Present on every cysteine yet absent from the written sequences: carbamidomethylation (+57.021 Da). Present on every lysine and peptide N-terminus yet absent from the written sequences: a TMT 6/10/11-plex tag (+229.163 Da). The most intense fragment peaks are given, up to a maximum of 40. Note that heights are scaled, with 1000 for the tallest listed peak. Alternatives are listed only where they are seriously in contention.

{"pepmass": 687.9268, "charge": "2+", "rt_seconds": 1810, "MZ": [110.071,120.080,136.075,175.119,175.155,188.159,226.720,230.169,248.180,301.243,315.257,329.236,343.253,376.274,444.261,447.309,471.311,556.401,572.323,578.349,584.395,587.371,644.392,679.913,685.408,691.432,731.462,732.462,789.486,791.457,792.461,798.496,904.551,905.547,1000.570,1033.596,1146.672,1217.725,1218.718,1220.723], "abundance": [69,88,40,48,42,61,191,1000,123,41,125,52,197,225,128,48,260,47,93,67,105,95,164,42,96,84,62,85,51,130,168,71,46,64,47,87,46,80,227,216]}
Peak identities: immonium F 120.080; tag ion 230.169; a1 315.257; b1 343.253; y1 376.274; y6-NH3(2+) 444.261; b2 471.311; a3 556.401; b3 584.395; y3 587.371; y4 644.392; b4 731.462; y5 791.457; y6 904.551
ID: IQIFGPNK, 0.70; alternatively LQIFGPNK, 0.30
The I/L forms fit the peaks equally well.

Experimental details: The sample is from Arabidopsis thaliana. Recorded for this sample: material: whole seedlings. Proteins were proteolysed with trypsin. Data were collected with HCD fragmentation on Q Exactive.